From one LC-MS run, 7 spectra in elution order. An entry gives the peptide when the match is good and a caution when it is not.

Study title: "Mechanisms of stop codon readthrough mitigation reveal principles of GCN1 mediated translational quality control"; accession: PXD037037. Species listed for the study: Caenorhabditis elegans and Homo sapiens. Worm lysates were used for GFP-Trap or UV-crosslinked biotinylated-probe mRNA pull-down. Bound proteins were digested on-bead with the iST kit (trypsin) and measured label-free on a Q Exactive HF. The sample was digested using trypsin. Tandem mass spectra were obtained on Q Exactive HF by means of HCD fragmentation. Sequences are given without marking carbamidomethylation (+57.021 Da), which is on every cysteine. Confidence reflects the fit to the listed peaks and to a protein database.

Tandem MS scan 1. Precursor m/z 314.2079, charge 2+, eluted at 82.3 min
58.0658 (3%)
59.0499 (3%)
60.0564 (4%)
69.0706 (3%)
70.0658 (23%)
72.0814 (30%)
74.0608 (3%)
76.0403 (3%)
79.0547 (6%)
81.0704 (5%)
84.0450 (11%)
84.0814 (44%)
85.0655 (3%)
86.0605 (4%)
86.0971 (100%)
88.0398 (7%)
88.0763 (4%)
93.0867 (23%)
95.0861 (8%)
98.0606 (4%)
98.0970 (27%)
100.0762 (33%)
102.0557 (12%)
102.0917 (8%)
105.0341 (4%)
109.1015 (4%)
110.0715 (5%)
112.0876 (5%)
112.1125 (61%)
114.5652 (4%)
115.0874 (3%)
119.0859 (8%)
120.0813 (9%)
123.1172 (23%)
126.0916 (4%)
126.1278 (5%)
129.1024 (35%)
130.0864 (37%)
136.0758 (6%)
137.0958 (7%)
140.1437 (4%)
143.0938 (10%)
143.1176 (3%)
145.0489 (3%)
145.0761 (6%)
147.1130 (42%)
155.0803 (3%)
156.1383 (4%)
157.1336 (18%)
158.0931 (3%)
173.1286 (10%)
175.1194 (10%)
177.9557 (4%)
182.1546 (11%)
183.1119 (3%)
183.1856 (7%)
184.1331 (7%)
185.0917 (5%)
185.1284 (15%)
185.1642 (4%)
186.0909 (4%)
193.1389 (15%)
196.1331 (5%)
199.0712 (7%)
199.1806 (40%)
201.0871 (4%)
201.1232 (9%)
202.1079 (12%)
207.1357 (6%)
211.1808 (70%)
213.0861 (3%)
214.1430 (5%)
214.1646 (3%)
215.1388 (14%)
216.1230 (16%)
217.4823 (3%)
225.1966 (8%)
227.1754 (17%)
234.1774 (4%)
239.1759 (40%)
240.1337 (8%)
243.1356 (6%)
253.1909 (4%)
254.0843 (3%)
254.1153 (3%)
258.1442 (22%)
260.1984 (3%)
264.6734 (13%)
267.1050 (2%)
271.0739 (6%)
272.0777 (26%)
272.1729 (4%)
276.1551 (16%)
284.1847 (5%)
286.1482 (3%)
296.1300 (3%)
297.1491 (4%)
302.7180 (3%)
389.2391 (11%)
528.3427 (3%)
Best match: not identified
Measured neutral mass: 626.401 Da

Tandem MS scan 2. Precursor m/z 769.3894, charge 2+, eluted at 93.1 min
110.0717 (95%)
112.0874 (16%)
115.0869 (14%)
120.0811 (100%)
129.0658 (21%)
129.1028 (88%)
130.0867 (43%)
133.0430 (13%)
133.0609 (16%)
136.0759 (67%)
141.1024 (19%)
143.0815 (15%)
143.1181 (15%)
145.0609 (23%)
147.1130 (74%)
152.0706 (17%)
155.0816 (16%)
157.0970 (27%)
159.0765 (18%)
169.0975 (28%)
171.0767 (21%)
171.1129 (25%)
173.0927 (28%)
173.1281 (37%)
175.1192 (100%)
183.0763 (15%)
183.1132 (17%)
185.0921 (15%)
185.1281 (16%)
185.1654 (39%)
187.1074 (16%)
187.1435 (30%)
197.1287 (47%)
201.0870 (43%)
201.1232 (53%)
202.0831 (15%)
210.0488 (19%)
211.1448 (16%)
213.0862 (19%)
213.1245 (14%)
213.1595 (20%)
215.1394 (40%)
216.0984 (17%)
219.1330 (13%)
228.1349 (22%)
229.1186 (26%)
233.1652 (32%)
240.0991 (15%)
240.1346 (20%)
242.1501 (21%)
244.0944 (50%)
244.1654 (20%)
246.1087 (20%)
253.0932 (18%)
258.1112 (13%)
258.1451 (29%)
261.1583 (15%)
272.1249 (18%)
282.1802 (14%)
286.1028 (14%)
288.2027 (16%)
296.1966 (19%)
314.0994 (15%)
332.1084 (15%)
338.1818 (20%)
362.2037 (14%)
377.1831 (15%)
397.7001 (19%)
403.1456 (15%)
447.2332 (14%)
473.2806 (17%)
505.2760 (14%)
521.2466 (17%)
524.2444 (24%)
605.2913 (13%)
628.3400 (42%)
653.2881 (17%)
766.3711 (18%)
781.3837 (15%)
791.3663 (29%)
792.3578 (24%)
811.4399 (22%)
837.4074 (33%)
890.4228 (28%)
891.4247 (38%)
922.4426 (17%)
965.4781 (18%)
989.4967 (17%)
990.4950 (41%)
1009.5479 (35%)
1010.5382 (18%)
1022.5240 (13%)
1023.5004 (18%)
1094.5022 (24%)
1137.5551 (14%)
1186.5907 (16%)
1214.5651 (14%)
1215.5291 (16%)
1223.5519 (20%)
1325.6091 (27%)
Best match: none found
Measured neutral mass: 1536.764 Da
Some peaks fit a peptide that may have been co-isolated: LTVEEQALEGEYR, 2+, precursor 768.88. Ions: 175.1192 = y1+, 215.1394 = b2+, 338.1818 = y2+, 524.2444 = y4+, 653.2881 = y5+, 766.3711 = y6+, 837.4074 = y7+, 1223.5519 = y10+

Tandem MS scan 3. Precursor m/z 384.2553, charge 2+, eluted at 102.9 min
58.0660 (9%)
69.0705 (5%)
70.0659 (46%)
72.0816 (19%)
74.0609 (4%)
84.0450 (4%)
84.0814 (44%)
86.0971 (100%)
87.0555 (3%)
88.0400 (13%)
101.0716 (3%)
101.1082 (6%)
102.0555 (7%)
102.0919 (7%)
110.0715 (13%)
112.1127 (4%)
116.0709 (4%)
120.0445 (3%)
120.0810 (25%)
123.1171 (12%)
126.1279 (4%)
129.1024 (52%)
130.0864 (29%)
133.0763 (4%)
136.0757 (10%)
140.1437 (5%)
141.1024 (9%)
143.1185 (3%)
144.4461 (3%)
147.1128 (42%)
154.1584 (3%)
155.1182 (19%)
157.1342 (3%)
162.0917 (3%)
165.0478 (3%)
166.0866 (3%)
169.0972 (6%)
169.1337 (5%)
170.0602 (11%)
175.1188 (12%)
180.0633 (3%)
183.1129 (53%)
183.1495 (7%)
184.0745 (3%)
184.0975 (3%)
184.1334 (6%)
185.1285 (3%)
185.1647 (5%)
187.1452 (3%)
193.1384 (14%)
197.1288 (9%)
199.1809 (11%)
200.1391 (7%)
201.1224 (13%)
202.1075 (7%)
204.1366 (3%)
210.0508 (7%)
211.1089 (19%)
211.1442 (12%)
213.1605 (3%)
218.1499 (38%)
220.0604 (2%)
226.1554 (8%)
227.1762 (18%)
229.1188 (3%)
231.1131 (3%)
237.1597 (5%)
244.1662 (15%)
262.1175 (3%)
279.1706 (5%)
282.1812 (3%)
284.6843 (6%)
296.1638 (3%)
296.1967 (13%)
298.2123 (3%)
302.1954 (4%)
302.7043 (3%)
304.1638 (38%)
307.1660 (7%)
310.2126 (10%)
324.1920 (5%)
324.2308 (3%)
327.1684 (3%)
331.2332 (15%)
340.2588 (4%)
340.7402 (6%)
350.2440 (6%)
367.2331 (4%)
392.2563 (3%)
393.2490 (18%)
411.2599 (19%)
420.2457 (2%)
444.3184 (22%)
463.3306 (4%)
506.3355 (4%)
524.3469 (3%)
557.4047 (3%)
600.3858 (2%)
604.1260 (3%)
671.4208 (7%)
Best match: no confident match
Measured neutral mass: 766.496 Da

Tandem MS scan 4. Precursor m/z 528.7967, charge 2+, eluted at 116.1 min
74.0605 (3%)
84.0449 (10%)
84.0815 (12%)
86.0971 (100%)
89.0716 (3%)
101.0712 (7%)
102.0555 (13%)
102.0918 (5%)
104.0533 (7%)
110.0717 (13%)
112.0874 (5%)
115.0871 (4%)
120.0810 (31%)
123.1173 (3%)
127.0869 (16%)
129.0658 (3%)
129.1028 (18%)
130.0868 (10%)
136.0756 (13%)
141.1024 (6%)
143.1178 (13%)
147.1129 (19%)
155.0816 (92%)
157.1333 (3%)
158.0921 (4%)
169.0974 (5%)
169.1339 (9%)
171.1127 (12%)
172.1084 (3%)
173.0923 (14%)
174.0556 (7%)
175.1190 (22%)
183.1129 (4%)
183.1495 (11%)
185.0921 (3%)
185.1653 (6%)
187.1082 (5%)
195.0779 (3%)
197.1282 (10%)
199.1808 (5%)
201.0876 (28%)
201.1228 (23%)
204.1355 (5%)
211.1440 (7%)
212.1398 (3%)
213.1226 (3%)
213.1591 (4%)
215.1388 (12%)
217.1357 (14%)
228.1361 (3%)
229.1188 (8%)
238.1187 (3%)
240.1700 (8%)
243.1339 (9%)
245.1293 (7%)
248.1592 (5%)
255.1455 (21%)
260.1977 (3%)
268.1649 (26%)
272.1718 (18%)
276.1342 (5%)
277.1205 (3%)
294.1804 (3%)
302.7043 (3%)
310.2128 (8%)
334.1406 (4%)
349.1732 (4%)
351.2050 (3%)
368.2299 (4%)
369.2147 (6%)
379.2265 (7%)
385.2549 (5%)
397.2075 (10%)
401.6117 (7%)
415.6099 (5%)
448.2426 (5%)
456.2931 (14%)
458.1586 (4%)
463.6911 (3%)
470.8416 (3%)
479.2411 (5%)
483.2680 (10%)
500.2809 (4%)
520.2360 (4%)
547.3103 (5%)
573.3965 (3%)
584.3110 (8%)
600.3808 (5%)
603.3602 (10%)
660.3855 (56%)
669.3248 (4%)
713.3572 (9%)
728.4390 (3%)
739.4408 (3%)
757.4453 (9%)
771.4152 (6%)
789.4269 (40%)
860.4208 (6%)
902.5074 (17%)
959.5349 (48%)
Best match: PGLEGFALPR, probability 0.90
Measured neutral mass: 1055.579 Da
Fragment matches: 86.0971 = L/I immonium, 155.0816 = b2+, 660.3855 = y6+, 959.5349 = y9+, 789.4269 = y7+, 120.0810 = F immonium, 268.1649 = b3+, 175.1190 = y1+, 255.1455 = y2-NH3+, 272.1718 = y2+, 902.5074 = y8+, 127.0869 = a2+, 456.2931 = y4+, 102.0555 = E immonium, 143.1178 = int. GL-CO, 171.1127 = int. GL, 215.1388 = int. LE-CO, 183.1495 = int. LP-CO, 84.0449 = E-H2O immonium, 397.2075 = b4+, 603.3602 = y5+, 243.1339 = int. LE, 240.1700 = a3+, 211.1440 = int. LP, 771.4152 = y7-H2O+, 369.2147 = a4+, 385.2549 = y3+, 276.1342 = int. GFA, 112.0874 = R-NH3 immonium, 334.1406 = int. EGF, 158.0921 = y1-NH3+, 368.2299 = y3-NH3+

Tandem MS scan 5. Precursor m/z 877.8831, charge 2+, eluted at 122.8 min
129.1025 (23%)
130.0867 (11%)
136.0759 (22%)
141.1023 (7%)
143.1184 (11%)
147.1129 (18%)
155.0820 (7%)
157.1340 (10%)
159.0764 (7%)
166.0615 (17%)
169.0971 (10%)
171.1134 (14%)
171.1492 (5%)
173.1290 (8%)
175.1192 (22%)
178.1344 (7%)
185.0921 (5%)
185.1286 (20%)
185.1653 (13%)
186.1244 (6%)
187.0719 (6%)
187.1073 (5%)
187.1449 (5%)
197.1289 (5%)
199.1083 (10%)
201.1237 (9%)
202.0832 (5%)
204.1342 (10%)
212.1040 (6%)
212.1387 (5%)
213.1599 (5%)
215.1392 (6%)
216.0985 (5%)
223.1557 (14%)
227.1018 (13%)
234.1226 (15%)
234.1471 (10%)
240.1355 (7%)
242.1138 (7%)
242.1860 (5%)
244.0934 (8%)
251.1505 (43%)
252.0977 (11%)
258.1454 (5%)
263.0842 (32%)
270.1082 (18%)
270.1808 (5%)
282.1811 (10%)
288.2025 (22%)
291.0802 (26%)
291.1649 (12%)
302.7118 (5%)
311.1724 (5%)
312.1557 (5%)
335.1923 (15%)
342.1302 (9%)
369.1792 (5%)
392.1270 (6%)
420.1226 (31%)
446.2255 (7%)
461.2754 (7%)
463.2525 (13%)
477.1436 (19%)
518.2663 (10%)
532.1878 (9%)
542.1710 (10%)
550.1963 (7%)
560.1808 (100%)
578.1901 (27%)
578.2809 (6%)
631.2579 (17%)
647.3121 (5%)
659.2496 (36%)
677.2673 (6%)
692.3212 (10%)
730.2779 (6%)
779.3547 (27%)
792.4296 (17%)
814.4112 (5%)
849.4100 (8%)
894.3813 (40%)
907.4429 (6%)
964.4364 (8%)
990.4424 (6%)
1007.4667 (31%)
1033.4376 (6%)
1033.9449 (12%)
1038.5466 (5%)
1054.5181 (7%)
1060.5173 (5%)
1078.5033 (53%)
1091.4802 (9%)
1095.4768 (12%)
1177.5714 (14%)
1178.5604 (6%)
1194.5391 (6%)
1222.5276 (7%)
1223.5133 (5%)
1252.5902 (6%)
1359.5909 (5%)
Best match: unknown
Measured neutral mass: 1753.752 Da

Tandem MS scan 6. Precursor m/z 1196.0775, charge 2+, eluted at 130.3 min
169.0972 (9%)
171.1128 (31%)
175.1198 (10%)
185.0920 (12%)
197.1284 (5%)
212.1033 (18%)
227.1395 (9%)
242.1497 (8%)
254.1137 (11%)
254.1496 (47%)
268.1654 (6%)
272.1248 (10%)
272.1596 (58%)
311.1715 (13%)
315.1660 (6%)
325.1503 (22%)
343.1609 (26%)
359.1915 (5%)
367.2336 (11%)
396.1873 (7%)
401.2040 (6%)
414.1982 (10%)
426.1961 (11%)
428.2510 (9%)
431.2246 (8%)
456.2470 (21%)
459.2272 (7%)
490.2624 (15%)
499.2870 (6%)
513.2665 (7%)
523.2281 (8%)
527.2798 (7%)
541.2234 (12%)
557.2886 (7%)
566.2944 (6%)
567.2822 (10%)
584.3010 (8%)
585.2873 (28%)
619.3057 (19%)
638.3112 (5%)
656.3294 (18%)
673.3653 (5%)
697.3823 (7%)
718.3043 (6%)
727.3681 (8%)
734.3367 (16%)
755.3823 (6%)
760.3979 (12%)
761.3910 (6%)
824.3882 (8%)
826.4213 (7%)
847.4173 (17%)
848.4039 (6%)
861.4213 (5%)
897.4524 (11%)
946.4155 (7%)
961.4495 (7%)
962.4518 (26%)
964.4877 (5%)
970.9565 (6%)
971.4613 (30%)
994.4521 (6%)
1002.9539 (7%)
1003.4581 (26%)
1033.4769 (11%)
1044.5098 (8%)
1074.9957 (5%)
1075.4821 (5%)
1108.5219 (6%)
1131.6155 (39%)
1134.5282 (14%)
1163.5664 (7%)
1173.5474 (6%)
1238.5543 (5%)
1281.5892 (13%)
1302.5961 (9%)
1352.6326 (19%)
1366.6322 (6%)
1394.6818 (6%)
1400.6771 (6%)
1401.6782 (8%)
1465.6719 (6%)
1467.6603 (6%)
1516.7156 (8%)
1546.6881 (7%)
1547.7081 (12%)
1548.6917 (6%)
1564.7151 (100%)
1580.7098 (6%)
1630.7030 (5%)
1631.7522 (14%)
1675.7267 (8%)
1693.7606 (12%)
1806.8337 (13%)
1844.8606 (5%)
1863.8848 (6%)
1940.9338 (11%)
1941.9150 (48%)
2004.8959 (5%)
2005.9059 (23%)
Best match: unidentified
Measured neutral mass: 2390.140 Da

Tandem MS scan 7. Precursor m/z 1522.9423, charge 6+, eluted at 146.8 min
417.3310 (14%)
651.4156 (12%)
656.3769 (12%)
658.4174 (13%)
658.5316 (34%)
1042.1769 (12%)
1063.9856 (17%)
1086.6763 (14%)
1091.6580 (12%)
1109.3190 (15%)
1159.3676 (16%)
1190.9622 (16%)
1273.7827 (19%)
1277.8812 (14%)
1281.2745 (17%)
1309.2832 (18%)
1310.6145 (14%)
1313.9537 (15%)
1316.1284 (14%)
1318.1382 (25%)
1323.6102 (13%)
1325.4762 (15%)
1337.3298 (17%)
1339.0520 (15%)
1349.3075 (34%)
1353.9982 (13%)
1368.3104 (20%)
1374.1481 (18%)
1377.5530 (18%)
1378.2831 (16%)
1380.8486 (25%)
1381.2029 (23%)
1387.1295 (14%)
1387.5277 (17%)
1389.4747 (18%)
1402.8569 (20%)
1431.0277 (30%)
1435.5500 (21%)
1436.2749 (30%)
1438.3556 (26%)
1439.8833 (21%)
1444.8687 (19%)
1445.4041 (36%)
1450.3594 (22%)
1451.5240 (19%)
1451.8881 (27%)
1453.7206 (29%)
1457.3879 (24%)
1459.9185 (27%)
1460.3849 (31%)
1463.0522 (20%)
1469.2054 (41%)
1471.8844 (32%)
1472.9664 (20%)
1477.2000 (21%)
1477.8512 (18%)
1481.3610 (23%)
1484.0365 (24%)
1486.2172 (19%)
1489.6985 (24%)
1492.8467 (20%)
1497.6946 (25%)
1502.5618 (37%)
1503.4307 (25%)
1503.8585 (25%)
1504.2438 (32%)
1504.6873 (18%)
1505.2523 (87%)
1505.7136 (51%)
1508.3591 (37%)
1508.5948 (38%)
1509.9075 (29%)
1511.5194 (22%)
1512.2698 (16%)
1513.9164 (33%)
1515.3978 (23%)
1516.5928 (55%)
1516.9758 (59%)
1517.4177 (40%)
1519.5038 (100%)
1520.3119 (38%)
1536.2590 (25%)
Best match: none found
Measured neutral mass: 9131.610 Da